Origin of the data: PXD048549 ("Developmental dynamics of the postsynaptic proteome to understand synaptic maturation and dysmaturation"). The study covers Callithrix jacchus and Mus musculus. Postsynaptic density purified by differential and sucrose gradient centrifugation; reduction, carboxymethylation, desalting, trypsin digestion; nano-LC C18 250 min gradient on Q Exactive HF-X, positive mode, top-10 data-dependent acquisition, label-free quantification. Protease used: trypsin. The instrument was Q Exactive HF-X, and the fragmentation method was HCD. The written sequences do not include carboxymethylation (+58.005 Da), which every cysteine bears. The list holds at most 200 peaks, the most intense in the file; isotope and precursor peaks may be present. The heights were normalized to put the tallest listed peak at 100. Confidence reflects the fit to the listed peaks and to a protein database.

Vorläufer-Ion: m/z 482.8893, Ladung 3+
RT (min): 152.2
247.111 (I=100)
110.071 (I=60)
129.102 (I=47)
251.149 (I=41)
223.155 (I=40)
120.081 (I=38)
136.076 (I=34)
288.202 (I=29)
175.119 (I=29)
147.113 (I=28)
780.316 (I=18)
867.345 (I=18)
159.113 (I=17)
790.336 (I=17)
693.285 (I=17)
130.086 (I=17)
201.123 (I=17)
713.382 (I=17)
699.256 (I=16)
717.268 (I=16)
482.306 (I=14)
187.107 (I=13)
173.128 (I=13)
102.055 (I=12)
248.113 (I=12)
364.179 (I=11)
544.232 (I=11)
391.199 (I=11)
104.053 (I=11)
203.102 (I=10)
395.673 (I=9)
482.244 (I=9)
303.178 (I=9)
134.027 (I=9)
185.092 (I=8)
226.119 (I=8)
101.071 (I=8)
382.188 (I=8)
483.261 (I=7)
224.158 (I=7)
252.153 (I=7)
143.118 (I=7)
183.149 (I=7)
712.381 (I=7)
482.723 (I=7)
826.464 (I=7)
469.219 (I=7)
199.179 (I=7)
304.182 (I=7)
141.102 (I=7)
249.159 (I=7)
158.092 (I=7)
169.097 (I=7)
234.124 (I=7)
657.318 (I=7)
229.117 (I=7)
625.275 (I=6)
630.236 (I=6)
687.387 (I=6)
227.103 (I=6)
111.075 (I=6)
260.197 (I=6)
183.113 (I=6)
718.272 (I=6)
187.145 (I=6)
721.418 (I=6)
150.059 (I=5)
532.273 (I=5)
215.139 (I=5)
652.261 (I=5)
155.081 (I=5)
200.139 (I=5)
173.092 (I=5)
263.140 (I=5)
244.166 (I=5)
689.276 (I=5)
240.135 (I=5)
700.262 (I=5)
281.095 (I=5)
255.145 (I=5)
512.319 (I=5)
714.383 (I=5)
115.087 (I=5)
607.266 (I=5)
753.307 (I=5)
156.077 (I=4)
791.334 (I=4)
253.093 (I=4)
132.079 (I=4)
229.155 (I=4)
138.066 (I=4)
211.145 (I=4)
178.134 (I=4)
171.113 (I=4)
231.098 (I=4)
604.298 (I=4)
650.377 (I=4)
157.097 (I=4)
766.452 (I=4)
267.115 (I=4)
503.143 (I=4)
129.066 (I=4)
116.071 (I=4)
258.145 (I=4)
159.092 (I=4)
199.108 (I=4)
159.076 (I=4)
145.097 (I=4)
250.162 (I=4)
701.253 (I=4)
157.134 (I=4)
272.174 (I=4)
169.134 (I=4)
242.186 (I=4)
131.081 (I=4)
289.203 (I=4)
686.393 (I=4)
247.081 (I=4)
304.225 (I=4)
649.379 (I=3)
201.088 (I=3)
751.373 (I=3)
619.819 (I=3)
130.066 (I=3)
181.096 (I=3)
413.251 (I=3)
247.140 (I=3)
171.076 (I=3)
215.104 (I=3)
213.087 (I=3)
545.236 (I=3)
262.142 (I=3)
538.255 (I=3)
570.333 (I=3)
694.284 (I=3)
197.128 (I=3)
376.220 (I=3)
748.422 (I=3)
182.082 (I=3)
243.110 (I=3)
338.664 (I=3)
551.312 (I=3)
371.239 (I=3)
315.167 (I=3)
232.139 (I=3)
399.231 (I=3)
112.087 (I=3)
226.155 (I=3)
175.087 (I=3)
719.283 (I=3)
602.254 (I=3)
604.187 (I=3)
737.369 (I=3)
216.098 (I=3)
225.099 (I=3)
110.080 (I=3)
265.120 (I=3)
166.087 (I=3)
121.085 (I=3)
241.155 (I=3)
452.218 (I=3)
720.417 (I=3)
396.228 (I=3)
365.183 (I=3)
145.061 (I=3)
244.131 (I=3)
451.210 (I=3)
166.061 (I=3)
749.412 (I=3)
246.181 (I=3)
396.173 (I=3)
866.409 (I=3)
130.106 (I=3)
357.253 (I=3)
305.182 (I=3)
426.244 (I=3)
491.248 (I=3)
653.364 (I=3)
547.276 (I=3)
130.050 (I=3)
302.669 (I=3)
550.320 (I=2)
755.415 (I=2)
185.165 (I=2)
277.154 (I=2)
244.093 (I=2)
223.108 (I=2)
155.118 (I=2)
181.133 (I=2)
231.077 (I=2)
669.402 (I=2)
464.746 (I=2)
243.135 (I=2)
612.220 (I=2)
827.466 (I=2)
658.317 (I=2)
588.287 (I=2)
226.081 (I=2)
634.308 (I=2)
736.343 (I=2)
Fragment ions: 175.119: y1 +R, 288.202: y2 +L, 532.273: y4 +ED, 693.285: y5 +C, 790.336: y6 +P, 395.673: y6++, 452.218: y7++ +L, 544.232: b5, 657.318: b6 +L, 158.092: y1-NH3, 102.055: imm. E, 112.087: imm. R-NH3, 289.203: y2 isotope, 396.173: y6++ isotope, 545.236: b5 isotope, 658.317: b6 isotope, 694.284: y5 isotope, 791.334: y6 isotope
Peptide: DEKGNLPCEDLR
Est. probability: 0.90
Modifications: only the fixed ones | Chemical formula: C58H95N17O24S | Calculated monoisotopic mass: 1445.6457 Da | Error: +0.3 ppm | Intensity explained: 12% | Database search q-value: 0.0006 | Residues whose order the peaks leave open: D1-N5, E9-D10